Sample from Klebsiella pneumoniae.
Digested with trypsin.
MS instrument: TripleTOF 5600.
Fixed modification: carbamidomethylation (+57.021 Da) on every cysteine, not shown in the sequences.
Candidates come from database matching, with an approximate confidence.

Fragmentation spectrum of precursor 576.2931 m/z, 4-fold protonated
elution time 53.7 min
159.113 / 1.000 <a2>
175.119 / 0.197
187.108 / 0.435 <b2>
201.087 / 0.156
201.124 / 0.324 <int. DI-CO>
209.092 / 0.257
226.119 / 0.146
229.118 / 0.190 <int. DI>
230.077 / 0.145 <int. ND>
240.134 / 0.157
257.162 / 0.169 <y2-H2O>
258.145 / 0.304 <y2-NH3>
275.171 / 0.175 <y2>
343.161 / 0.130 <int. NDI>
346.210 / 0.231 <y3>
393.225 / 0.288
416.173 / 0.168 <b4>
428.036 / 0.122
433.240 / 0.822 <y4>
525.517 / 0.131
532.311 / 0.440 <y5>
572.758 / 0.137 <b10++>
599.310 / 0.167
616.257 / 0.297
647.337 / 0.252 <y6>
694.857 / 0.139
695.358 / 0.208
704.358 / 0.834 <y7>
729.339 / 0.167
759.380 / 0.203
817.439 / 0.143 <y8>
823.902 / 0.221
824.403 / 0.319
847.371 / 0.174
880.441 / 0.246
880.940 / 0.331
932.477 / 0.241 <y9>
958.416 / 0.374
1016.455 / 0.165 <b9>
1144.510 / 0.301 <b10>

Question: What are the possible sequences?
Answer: SVNDIKDDEQILDLGDVSAQK (near certain)

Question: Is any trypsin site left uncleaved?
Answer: 1, after K6.

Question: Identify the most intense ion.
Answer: m/z 159.113 is labelled a2, which refers to the first 2 residues (SV), charge 1+, minus CO.

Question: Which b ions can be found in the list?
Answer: b2, b4, b9 and b10.

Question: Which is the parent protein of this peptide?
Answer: Phosphoglycerate kinase (pgk, A0ABD7NZ58), residues 273 to 293; the same sequence is also encoded elsewhere (other genes: 2).